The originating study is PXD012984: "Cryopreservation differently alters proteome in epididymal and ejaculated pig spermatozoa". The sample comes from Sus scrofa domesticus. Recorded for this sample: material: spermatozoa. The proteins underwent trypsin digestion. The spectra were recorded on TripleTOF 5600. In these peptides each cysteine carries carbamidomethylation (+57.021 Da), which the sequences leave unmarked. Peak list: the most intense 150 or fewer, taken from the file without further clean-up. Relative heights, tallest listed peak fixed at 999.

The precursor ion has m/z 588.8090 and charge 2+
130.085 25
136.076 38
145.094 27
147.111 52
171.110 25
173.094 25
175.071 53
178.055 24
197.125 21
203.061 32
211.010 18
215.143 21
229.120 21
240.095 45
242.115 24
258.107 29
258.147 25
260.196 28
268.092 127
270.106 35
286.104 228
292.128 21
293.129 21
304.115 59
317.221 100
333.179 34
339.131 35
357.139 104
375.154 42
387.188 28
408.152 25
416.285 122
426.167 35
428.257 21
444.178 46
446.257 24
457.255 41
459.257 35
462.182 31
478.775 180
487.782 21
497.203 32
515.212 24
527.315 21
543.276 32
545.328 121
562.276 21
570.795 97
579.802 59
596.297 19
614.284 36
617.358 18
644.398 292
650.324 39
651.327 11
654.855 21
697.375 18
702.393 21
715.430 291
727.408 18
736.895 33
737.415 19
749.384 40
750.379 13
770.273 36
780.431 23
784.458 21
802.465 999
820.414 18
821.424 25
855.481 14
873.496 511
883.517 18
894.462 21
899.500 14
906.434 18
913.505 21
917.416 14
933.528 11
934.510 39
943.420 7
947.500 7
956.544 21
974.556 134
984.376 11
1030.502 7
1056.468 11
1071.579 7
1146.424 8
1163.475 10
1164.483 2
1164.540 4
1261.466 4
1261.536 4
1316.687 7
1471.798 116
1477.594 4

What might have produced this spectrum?
DSTASAVEVGLK
Match probability: 0.99
Lower-ranked matches: none close

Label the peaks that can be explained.
802.465 = y8+, 873.496 = y9+, 644.398 = y6+, 715.430 = y7+, 286.104 = b3-H2O+, 478.775 = y10-H2O++, 974.556 = y10+, 416.285 = y4+, 545.328 = y5+, 357.139 = b4-H2O+, 317.221 = y3+, 304.115 = b3+, 579.802 = precursor-H2O++, 175.071 = a2+, 147.111 = y1+, 444.178 = b5-H2O+, 375.154 = b4+, 614.284 = b7-H2O+, 462.182 = b5+, 260.196 = y2+, 387.188 = int(SAVE), 258.147 = int(SAV), 130.085 = y1-NH3+, 173.094 = int(TA), 515.212 = b6-H2O+, 229.120 = int(VE), 428.257 = y9-H2O++, 487.782 = y10++, 784.458 = y8-H2O+, 956.544 = y10-H2O+, 527.315 = y5-H2O+, 855.481 = y9-H2O+, 917.416 = b10+, 1030.502 = b11+

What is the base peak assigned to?
The signal at m/z 802.465 corresponds to y8+, namely the last 8 residues (SAVEVGLK), charge 1+.

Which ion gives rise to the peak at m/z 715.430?
The ion y7+ gives the peak at m/z 715.430; it corresponds to the last 7 residues (AVEVGLK), charge 1+.

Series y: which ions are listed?
y1, y2, y3, y4, y5, y6, y7, y8, y9 and y10.